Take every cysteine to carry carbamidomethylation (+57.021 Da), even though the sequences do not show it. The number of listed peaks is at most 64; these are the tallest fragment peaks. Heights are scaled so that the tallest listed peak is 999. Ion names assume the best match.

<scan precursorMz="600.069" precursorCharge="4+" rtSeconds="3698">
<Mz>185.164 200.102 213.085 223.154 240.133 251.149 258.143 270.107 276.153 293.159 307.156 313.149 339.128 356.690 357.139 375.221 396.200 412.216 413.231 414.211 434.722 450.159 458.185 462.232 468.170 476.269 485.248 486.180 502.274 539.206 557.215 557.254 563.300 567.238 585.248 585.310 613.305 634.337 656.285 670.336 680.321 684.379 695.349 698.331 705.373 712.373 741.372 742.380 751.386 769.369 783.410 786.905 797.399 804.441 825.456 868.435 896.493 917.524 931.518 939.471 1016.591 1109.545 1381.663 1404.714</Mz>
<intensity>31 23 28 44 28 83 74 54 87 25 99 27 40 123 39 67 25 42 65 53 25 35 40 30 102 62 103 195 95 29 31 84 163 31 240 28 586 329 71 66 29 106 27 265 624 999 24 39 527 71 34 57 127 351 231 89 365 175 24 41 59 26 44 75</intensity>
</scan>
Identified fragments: 276.15: y2, 375.22: y3, 476.27: y4, 563.30: y5, 634.34: y6, 705.37: y7, 804.44: y8, 917.52: y9, 1016.59: y10, 1404.71: y14, 751.39: y15++, 786.91: y16++, 251.15: b2, 414.21: b3, 485.25: b4, 613.31: b5, 307.16: b5++, 712.37: b6, 356.69: b6++, 825.46: b7, 413.23: b7++, 896.49: b8, 1381.66: b13, 258.14: y2-H2O, 742.38: y15-H2O++, 396.20: b3-H2O, 695.35: b6-NH3, 223.15: a2, 585.31: a5, 684.38: a6, 200.10: internal AQ, 213.09: internal PN(deam), 270.11: internal PN(deam)G, 357.14: internal PN(deam)GS, 462.23: internal YAQV, 486.18: internal PN(deam)GSE, 585.25: internal PN(deam)GSEV
Candidate sequences:
  HIYAQVIAPN(deam)GSEVLVAASTVEK	probable
Modifications: deamidation on N10 | Elemental formula: C107H173N27O35 | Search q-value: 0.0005

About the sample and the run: The peptides come from proteins digested with trypsin. How were the spectra acquired? On Orbitrap Fusion Lumos, using HCD.